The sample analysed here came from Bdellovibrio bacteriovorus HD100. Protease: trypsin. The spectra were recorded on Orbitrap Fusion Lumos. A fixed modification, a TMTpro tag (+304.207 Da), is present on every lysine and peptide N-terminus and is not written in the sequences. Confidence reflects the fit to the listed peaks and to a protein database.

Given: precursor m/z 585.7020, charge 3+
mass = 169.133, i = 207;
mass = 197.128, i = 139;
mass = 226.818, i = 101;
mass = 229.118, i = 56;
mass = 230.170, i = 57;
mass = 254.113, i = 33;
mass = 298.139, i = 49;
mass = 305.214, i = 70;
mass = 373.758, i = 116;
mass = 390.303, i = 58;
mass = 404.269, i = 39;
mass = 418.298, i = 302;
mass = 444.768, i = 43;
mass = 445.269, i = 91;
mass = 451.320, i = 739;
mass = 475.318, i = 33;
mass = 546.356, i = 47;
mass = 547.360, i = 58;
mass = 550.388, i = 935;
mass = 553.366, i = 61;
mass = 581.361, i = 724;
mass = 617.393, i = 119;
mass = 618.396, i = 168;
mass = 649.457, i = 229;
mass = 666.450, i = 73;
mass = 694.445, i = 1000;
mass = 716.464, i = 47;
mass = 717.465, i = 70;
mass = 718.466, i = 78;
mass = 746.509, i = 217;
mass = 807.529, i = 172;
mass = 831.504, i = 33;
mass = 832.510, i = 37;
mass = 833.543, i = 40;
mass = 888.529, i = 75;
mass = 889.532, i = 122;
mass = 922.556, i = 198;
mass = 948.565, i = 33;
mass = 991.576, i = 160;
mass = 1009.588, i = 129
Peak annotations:
mz,ion
451.320,y1
550.388,y2
649.457,y3
746.509,y4
373.758,y4²⁺
833.543,y5
948.565,y6
418.298,b1
581.361,b2
694.445,b3
807.529,b4
922.556,b5
1009.588,b6
991.576,b6-H2O
390.303,a1
553.366,a2
666.450,a3
169.133,internal PV-CO
197.128,internal PV
229.118,internal ID
305.214,cleaved tag
Call: LYLIDSPVVK, 99%
Elemental formula: C71[13C]14H141N13[15N]4O21 | Monoisotopic mass: 1754.0839 Da | Precursor error: +0.2 ppm | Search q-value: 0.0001 | Protein match: Isoleucine--tRNA ligase (ileS, Q6MKX0) | Precursor neutral mass: 1754.084 Da